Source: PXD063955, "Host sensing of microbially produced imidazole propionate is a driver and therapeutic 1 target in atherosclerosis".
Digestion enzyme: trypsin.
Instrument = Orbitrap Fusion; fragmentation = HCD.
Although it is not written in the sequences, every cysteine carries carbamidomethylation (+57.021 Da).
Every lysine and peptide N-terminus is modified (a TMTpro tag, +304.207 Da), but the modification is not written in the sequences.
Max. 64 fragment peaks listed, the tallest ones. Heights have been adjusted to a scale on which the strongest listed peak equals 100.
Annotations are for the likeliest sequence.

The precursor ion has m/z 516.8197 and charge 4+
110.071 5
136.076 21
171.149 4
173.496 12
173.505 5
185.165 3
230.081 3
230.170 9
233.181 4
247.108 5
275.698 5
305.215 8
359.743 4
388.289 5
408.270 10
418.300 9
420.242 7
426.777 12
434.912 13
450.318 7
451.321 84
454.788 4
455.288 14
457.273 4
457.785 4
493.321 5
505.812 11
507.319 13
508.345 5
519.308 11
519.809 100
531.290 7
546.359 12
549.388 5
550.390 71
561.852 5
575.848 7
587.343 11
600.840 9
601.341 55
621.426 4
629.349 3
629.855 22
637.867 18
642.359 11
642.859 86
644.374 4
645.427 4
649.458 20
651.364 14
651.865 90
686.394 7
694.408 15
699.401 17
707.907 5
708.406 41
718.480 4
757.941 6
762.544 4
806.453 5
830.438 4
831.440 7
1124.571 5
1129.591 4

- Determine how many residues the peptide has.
  Residues: 10.

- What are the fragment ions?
  451.321 (y1 +K); 550.390 (y2 +V); 275.698 (y2^2); 649.458 (y3 +V); 762.544 (y4 +L); 420.242 (b1 +D); 426.777 (b2^2 +K); 455.288 (b3^2 +G); 519.809 (b4^2 +E); 601.341 (b5^2 +Y); 651.865 (b6^2 +T); 708.406 (b7^2 +L); 757.941 (b8^2 +V); 642.859 (b6-18^2); 699.401 (b7-18^2); 136.076 (imm. Y); 305.215 (whole tag)

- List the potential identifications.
  DKGEYTLVVK
Confidence: high

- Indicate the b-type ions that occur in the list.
  b1, b2, b3, b4, b5, b6, b7 and b8.

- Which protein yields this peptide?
  Filamin-A (Flna, Q8BTM8), residues 2622 to 2631.

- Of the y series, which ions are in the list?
  y1, y2, y3 and y4.